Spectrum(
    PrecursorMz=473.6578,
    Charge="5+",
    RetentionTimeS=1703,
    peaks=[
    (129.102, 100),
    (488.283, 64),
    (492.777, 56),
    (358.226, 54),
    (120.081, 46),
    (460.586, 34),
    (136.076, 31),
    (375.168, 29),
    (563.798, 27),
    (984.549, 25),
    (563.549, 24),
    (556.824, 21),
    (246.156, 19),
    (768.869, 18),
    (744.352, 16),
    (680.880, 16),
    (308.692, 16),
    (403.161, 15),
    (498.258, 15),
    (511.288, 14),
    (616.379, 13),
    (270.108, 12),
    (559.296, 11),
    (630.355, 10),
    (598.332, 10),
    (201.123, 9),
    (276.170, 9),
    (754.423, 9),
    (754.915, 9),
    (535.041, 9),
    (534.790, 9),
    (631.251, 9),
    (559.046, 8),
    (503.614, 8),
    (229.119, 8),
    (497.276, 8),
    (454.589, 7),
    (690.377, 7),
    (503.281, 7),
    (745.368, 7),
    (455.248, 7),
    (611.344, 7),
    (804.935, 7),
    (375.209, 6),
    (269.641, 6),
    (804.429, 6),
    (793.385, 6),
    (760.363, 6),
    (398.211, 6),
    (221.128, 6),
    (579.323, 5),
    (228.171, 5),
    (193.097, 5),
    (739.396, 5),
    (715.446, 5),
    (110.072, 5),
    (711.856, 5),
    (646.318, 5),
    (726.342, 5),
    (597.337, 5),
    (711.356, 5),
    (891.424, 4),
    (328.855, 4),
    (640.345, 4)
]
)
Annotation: 246.156: y2 +AR; 488.283: y4 +LE; 616.379: y5 +K; 308.692: y5(2+); 715.446: y6 +V; 358.226: y6(2+); 984.549: y9 +PGD; 492.777: y9(2+); 328.855: y9(3+); 556.824: y10(2+) +K; 630.355: y11(2+) +F; 680.880: y12(2+) +T; 754.423: y13(2+) +F; 503.281: y13(3+); 229.119: b2 +ID; 744.352: b7; 739.396: b13(2+); 726.342: b7-H2O; 201.123: a2; 228.171: VK internal; 270.108: PGD internal; 276.170: FK internal; 120.081: Imm-F; 503.614: y13(3+) 13C
Match: IDGNKESLFTFKPGDVKLEAR, probability 99%
Modified residues: none | Chemical formula: C106H170N28O33 | Calculated mass: 2363.2485 Da | Precursor mass error: +1.7 ppm | Bond coverage: 12 of 20 | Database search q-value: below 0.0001 | From protein: Cell division protein FtsA (Amuc_1101, B2UR42) | Residues: 536-556 | Neutral mass: 2363.253 Da | Order not shown by the fragments: I1-D2, G3-S7, G14-D15, L18-E19, A20-R21

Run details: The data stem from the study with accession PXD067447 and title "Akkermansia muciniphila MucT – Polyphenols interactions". Origin (species): Akkermansia muciniphila ATCC BAA-835. Recorded for this sample: strain: MucT (ATCC BAA-835); material: cells; medium: basal medium; treatment: vehicle control; time: 21 h. Proteolytic enzyme: trypsin. Mass spectrometer Orbitrap Exploris 480, fragmentation HCD.